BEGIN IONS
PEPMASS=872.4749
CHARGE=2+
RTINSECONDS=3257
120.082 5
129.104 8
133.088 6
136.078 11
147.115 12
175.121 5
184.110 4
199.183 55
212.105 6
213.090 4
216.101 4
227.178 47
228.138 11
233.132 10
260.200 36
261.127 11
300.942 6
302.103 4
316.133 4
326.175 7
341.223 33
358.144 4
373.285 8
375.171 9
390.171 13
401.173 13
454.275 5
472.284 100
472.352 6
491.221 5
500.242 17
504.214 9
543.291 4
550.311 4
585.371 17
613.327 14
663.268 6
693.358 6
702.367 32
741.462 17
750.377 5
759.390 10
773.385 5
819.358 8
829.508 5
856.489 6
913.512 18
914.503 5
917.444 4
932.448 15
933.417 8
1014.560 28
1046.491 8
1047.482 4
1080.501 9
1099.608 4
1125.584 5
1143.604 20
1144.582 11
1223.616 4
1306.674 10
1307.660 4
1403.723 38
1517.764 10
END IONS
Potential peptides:
1. IINPYETGDGVIPDLK 99%
Precursor mass error: +15.0 ppm
Cleavages seen: 12 of 15
Neutral mass: 1742.935 Da
Peaks accounted for:
y1 +K	147.115
y2 +L	260.200
y4 +PD	472.284
y5 +I	585.371
y7 +GV	741.462
y8 +D	856.489
y9 +G	913.512
y10 +T	1014.560
y11 +E	1143.604
y12 +Y	1306.674
y13 +P	1403.723
y13++	702.367
y14 +N	1517.764
y14++	759.390
b2 +II	227.178
b3 +N	341.223
y1-H2O	129.104
y4-H2O	454.275
y11-H2O	1125.584
y13-H2O++	693.358
y14-H2O++	750.377
a2	199.183
internal NP-CO	184.110
internal NP	212.105
internal PD	213.090
internal IN	228.138
internal PY-CO	233.132
internal PY	261.127
internal IPD	326.175
internal NPY	375.171
internal PYE	390.171
internal PYET	491.221
internal NPYE	504.214
internal PYETGD	663.268
Y immonium	136.078

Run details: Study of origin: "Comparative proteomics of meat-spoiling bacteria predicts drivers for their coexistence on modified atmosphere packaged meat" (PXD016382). The proteins underwent trypsin digestion. Setup: Q Exactive HF-X, HCD.